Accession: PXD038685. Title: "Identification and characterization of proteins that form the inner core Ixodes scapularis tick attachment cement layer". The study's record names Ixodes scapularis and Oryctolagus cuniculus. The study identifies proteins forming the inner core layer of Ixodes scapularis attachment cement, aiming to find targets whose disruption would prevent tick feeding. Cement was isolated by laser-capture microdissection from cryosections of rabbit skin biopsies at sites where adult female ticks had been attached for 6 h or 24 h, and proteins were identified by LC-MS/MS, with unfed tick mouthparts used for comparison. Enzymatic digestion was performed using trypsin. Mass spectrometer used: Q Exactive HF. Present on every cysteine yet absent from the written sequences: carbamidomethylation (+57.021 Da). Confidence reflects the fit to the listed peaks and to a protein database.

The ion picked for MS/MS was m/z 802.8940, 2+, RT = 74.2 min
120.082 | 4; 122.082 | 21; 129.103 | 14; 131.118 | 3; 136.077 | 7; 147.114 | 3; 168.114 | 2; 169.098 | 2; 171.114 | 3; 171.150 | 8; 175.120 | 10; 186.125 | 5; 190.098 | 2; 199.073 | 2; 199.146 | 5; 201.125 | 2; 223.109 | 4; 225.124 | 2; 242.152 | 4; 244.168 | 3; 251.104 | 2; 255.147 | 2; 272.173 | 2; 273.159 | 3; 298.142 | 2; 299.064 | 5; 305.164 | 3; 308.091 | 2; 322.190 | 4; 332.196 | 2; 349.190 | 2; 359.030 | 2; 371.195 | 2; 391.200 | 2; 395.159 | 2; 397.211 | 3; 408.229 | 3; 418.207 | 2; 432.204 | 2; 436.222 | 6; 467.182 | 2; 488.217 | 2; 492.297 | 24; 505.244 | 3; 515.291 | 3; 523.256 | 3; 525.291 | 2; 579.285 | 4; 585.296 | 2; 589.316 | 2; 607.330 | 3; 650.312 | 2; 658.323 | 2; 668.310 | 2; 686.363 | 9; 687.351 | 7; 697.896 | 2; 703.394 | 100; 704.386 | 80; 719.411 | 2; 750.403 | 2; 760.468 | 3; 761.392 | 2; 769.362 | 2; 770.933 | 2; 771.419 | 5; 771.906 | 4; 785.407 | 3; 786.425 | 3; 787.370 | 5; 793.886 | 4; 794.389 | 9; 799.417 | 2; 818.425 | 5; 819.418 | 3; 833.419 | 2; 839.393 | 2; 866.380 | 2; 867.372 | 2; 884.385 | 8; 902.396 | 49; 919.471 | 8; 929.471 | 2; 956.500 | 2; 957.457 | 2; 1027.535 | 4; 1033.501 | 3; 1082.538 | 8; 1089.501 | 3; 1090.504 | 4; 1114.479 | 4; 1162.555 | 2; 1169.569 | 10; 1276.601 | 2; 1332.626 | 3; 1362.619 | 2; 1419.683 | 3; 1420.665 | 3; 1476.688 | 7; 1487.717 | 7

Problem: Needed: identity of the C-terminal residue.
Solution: The residue is arginine (R).

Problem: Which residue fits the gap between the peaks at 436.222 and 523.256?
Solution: A residue mass of 87.032, that of serine (S), matches the observed gap of 87.034.

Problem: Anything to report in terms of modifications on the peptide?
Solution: None to report.

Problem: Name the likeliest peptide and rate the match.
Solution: {"KGSYSYTDPNGIFR": 0.99}

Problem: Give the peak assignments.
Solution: 120.082 = immonium F, 136.077 = immonium Y, 168.114 = b(2)-H2O, 169.098 = b(2)-NH3, 171.114 = internal GI, 175.120 = y(1), 186.125 = b(2), 223.109 = internal SY-CO, 251.104 = internal SY, 255.147 = b(3)-H2O, 273.159 = b(3), 305.164 = y(2)-NH3, 322.190 = y(2), 395.159 = internal GSYS, 408.229 = a(4), 418.207 = b(4)-H2O, 436.222 = b(4), 467.182 = internal SYTD, 492.297 = y(4), 505.244 = b(5)-H2O, 523.256 = b(5), 589.316 = y(5)-NH3, 668.310 = b(6)-H2O, 686.363 = y(6)-NH3, 703.394 = y(6), 769.362 = b(7)-H2O, 787.370 = b(7), 793.886 = precursor-H2O++, 794.389 = precursor-NH3++, 818.425 = y(7), 884.385 = b(8)-H2O, 902.396 = b(8), 919.471 = y(8), 1082.538 = y(9), 1169.569 = y(10), 1332.626 = y(11), 1476.688 = y(13)

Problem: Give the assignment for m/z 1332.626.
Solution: Identity of m/z 1332.626: y(11) - the last 11 residues (YSYTDPNGIFR), charge 1+.

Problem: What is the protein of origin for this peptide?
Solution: Cuticle protein, putative (IscW_ISCW016310, B7P5Q5, Ixodes scapularis), residues 92 to 105.

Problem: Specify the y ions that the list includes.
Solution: y1, y2, y4, y6, y7, y8, y9, y10, y11 and y13.